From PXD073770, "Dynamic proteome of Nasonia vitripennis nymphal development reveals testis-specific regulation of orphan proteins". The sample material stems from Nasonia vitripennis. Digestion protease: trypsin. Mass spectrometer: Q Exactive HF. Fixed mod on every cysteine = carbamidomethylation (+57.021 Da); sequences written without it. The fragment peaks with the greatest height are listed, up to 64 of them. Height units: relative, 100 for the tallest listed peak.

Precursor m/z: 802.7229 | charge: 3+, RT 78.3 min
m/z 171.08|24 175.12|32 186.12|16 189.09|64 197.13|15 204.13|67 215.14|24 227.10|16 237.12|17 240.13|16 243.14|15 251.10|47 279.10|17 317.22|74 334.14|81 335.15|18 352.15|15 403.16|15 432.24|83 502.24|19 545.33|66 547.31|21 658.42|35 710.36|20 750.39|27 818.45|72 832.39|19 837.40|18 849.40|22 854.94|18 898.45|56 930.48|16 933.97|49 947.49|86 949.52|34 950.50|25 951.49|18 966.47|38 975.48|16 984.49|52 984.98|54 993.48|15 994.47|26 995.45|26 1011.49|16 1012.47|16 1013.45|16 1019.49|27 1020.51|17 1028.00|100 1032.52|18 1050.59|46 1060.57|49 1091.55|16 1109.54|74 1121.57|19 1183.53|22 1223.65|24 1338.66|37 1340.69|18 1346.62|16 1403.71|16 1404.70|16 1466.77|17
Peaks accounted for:
mz,ion
171.08,b2-H2O
186.12,y2-H2O
189.09,b2
204.13,y2
215.14,internal LE-CO
243.14,internal LE
251.10,internal YS
279.10,internal DY
317.22,y3
334.14,b3-H2O
352.15,b3
403.16,internal LEC
432.24,y4
502.24,internal CIID
545.33,y5
658.42,y6
818.45,y7
854.94,y14++
898.45,y15++
933.97,y16++
947.49,y8
975.48,y17-H2O++
984.49,y17++
1019.49,y18-NH3++
1028.00,y18++
1060.57,y9
1109.54,y19++
1183.53,b11
1223.65,y10
1338.66,y11
1466.77,y12
Proposed peptide: STYSTASNQKDYLECIIDLGK (0.99)
PTMs: only the fixed ones | Formula: C103H164N26O38S | Explained intensity: 65% | Bonds covered: 17 of 20 | Order not fixed by the main ion series: S1-T2, N8-Q9, G20-K21